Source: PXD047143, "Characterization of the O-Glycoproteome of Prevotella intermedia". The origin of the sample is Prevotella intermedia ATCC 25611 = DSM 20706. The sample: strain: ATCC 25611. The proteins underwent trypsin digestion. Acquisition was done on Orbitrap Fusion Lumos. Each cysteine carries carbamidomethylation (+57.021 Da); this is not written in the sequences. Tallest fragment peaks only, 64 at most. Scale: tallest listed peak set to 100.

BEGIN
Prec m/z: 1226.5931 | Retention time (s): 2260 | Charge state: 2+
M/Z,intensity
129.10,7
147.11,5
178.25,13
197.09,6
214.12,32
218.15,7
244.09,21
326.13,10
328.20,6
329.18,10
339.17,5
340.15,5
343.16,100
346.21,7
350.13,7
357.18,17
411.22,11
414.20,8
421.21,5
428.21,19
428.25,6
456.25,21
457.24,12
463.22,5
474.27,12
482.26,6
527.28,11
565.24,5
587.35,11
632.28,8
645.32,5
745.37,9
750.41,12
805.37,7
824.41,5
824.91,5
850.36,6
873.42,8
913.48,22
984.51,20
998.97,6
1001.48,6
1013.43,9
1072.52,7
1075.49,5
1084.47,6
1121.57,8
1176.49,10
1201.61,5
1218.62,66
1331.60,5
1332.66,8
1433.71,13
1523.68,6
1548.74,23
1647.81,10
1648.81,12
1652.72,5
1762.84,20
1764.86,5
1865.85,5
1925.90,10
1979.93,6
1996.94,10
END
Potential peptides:
1) VNEIAYDVDTNPHAYYIQQAK, probability 99%
Formula: C110H162N28O36
Backbone bonds with an ion: 19 of 20
Source protein: Aspartate carbamoyltransferase (pyrB, A0A2A6ECV3)
Residues: 266-286
Precursor neutral mass: 2451.172 Da
Stretches of unproven order: V1-N2
Explained peaks: b3 = 343.16; y10 = 1218.62; b2 = 214.12; y13 = 1548.74; y7 = 913.48; int NE = 244.09; b4 = 456.25; y8 = 984.51; y15 = 1762.84; int NEIA = 428.21; int NEI = 357.18; y12 = 1433.71; y4 = 474.27; y4-NH3 = 457.24; y6 = 750.41; y14 isotope = 1648.81; b5 = 527.28; y5 = 587.35; y16 = 1925.90; y17 = 1996.94; y3-NH3 = 329.18; y14 = 1647.81; b3-NH3 = 326.13; int PHAYYI = 745.37; y9 = 1121.57; int PHAYY = 632.28; y11 = 1332.66; b7 = 805.37; int AYD = 350.13; y3 = 346.21; y2 = 218.15; y1-H2O = 129.10; b2-NH3 = 197.09; y17++ = 998.97; y3-H2O = 328.20; a4 = 428.25; int NEI-H2O = 339.17; b12 = 1331.60; y14++ isotope = 824.91; y10-NH3 = 1201.61; y1 = 147.11; int IAYD = 463.22; y14++ = 824.41